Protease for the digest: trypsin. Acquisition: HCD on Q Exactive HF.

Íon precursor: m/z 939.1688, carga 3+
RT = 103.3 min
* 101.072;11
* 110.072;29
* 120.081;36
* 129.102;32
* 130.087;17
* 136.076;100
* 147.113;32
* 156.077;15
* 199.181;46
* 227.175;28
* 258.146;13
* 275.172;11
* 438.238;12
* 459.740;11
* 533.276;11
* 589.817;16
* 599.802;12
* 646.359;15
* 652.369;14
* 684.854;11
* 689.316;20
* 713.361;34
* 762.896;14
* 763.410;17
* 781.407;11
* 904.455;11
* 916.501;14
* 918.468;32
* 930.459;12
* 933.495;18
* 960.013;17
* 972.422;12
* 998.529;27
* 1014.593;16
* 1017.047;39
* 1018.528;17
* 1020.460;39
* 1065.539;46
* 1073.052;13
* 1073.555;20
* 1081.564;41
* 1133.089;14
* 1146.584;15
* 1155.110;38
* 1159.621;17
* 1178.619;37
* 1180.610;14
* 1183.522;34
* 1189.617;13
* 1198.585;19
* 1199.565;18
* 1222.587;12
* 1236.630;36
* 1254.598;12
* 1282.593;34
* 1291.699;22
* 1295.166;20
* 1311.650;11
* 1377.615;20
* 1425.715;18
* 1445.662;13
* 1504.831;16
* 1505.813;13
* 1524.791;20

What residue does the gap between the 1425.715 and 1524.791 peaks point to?
The distance between the peaks is 99.076, which fits the residue mass of valine (V), 99.068.

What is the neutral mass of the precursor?
Multiplying (m/z − 1.00728) by 3 gives a neutral mass of 2814.485 Da.

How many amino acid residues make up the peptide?
The peptide has 25 residues.

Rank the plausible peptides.
LLTADDRVNPCIGGVILFHETLYQK
Est. probability: 99%

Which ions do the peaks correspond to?
101.072  Q immonium
110.072  H immonium
120.081  F immonium
129.102  y1-H2O
130.087  y1-NH3
136.076  Y immonium
147.113  y1
199.181  a2
227.175  b2
258.146  y2-NH3
275.172  y2
438.238  y3
459.740  y7++
533.276  y8++
589.817  y9++
599.802  b11++
646.359  y10++
652.369  y5
684.854  b13++
713.361  b14++
762.896  b15++
763.410  y6-H2O
781.407  y6
918.468  y7
933.495  prec-NH3+++
998.529  b9
1065.539  y8
1073.555  b20-H2O++
1133.089  b21++
1178.619  y9
1180.610  b22-H2O++
1189.617  b22++
1198.585  b11
1291.699  y10
1295.166  y23++
1425.715  b14
1504.831  y13
1524.791  b15

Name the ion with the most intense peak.
The peak at m/z 136.076 comes from Y immonium, that is, the immonium ion of tyrosine.

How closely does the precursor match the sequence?
By calculation the m/z is 939.1652, which means an error of +3.8 ppm.